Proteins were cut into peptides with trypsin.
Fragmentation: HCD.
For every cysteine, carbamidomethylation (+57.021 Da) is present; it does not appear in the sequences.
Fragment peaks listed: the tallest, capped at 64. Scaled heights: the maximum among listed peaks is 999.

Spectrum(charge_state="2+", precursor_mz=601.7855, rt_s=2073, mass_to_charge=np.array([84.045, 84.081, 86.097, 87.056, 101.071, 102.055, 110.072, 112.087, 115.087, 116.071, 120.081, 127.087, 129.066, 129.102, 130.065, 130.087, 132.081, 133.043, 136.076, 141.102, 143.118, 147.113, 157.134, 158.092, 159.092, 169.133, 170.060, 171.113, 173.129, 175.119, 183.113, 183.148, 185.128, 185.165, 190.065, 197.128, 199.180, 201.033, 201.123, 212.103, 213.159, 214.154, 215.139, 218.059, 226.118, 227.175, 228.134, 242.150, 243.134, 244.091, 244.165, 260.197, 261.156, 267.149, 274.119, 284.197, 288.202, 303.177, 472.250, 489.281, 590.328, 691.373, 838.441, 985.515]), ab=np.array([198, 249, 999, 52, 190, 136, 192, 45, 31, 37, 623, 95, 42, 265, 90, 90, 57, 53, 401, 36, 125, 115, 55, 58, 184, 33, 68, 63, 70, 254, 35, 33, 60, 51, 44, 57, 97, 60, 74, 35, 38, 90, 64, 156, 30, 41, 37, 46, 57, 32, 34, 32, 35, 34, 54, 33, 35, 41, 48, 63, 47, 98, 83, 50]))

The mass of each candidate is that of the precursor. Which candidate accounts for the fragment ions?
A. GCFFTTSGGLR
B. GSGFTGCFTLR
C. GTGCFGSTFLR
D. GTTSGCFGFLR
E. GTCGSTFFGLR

The answer is A, GCFFTTSGGLR.

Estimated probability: 0.99
Matched peaks: 86.097 [L/I immonium]; 112.087 [R-NH3 immonium]; 120.081 [F immonium]; 133.043 [C(cam) immonium]; 158.092 [y1-NH3+]; 175.119 [y1+]; 190.065 [a2+]; 218.059 [b2+]; 228.134 [int. GGL]; 288.202 [y2+]; 472.250 [y5-NH3+]; 489.281 [y5+]; 590.328 [y6+]; 691.373 [y7+]; 838.441 [y8+]; 985.515 [y9+]